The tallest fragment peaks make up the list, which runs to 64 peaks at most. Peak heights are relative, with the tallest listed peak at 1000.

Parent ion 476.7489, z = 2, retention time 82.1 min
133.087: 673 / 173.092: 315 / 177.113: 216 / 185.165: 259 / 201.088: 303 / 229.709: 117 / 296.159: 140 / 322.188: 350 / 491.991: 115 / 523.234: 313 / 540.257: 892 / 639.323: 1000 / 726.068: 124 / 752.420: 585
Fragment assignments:
  322.188 y2
  540.257 y3
  639.323 y4
  752.420 y5
  201.088 b2
  523.234 y3-NH3
  296.159 b3-H2O
  173.092 a2
Leading candidate: EALVW(+31.99)FR
Confidence: 90%
Calculated monoisotopic mass: 951.4814 Da
Backbone bonds with an ion: 4 of 6
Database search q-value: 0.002
From protein: Farnesyl pyrophosphate synthase (BV898_05916, A0A1W0WY65)
Location: 151-157
Species: Hypsibius exemplaris
Precursor neutral mass: 951.483 Da
Stretches of unproven order: E1-A2, F6-R7

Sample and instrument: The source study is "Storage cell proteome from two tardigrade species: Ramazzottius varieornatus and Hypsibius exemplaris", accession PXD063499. Species listed for the study: Ramazzottius varieornatus and Hypsibius exemplaris. Recorded for this sample: material: storage cells; treatment: starved 48 h. Protease used: trypsin. Instrument = Orbitrap Exploris 480; fragmentation = HCD.